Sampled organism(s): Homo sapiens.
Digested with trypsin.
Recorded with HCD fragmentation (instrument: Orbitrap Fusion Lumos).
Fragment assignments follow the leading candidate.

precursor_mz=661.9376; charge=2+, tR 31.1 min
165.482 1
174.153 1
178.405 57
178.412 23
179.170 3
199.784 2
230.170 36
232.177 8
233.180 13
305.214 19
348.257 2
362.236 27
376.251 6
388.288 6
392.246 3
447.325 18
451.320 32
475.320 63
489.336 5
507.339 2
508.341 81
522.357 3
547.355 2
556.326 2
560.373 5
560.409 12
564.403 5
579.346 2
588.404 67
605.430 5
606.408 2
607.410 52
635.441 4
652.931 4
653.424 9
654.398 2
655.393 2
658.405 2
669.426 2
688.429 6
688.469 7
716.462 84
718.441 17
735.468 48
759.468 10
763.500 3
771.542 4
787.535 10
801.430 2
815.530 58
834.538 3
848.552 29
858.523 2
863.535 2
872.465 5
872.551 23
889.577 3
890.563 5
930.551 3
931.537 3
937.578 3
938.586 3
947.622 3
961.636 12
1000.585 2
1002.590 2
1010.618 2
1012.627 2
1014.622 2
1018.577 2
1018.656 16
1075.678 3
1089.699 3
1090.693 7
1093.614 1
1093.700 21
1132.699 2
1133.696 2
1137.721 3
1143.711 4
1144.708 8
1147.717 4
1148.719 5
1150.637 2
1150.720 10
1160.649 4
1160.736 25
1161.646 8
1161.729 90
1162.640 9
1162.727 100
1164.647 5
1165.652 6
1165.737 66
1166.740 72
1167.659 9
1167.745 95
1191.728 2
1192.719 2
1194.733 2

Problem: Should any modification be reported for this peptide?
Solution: Yes, a TMTpro tag on the N-terminus and a TMTpro tag on K7.

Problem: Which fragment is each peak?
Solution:
716.462 → b4
508.341 → y2
588.404 → b3
475.320 → b2
815.530 → b5
607.410 → y3
735.468 → y4
451.320 → y1
848.552 → y5
362.236 → b1
872.551 → b6
305.214 → cleaved tag
447.325 → a2
718.441 → y4-NH3
961.636 → y6
560.409 → a3
787.535 → a5
653.424 → precursor-NH3++
688.469 → a4
652.931 → precursor-H2O++

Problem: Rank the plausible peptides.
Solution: (+304.21)-GLIQVGK(+304.21) (very high, 99%)